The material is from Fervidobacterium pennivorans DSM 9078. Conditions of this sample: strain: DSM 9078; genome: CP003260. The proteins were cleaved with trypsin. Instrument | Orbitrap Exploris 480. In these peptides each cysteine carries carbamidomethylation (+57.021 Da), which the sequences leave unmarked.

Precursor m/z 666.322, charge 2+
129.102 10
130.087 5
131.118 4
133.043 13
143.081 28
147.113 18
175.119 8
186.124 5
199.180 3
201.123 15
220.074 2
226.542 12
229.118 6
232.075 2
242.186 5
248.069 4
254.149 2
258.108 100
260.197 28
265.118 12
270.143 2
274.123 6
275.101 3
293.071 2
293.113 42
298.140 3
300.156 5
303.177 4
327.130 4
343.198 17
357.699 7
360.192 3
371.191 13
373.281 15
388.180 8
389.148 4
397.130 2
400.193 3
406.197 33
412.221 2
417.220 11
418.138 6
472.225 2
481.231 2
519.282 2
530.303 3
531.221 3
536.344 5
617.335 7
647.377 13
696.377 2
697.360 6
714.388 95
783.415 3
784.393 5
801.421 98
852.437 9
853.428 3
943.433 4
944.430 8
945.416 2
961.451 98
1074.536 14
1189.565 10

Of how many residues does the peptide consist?
It has 12 residues.

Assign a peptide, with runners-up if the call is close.
AADLCSPSLNQR, 0.99

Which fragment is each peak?
258.108 b_3+ | 961.451 y_8+ | 801.421 y_7+ | 714.388 y_6+ | 143.081 b_2+ | 343.198 a_4+ | 201.123 int(SL) | 1074.536 y_9+ | 371.191 b_4+ | 133.043 immonium C(cam) | 417.220 y_3+ | 1189.565 y_10+ | 175.119 y_1+ | 944.430 y_8-NH3+ | 357.699 y_6++ | 617.335 y_5+ | 229.118 int(DL) | 697.360 y_6-NH3+ | 274.123 int(LC) | 300.156 int(ADL) | 784.393 y_7-NH3+ | 303.177 y_2+ | 389.148 int(DLC) | 943.433 y_8-H2O+ | 248.069 int(CS) | 530.303 y_4+ | 400.193 y_3-NH3+ | 531.221 b_5+ | 783.415 y_7-H2O+ | 696.377 y_6-H2O+ | 481.231 y_8++ | 220.074 int(CS-CO) | 412.221 int(PSLN) | 472.225 y_8-H2O++